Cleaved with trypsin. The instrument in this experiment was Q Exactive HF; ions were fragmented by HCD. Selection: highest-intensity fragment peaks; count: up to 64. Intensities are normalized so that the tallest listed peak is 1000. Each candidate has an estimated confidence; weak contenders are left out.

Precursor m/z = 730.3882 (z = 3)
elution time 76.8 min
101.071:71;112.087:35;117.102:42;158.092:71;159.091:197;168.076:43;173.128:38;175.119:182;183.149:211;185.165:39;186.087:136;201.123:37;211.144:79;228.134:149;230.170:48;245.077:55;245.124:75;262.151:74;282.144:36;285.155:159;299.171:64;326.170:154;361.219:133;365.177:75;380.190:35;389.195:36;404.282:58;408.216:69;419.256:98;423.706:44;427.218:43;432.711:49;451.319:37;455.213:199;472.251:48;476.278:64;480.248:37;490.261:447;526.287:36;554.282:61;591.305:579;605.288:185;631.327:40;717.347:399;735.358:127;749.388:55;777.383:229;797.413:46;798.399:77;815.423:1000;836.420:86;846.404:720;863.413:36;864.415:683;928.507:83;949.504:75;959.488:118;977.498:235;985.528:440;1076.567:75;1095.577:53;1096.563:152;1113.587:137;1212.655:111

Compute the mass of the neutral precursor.
In daltons, 2188.143, from (m/z − 1.00728) × 3.

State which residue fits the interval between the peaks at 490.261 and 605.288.
The distance between the peaks is 115.027, which fits the residue mass of aspartate (D), 115.027.

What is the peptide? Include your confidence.
[TMTpro]-NGDWSIVQGLPIDEVSR 99%

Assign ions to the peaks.
815.423 = y7, 846.404 = b5-H2O, 864.415 = b5, 591.305 = b3, 490.261 = y4, 985.528 = y9, 977.498 = b6, 777.383 = b4, 183.149 = int(LP-CO), 455.213 = int(PIDE), 159.091 = immonium W, 605.288 = y5, 175.119 = y1, 285.155 = int(VQG), 326.170 = int(PID), 1096.563 = y10-NH3, 228.134 = int(VQ), 1113.587 = y10, 186.087 = int(QG), 361.219 = y3, 959.488 = b6-H2O, 1212.655 = y11, 419.256 = b1, 836.420 = a5, 928.507 = y8, 211.144 = int(LP), 798.399 = y7-NH3, 1076.567 = b7, 245.124 = y2-NH3, 949.504 = a6, 262.151 = y2, 101.071 = immonium Q, 158.092 = y1-NH3, 408.216 = y7++, 299.171 = int(QGL), 476.278 = b2, 554.282 = int(PIDEV), 749.388 = a4, 245.077 = int(DE), 1095.577 = y10-H2O, 472.251 = y4-H2O, 797.413 = y7-H2O, 173.128 = int(SI-CO), 201.123 = int(SI), 112.087 = immonium R-NH3

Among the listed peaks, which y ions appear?
y1, y2, y3, y4, y5, y7, y8, y9, y10 and y11.

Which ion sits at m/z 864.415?
The ion at m/z 864.415 is b5, corresponding to the first 5 residues (NGDWS), charge 1+.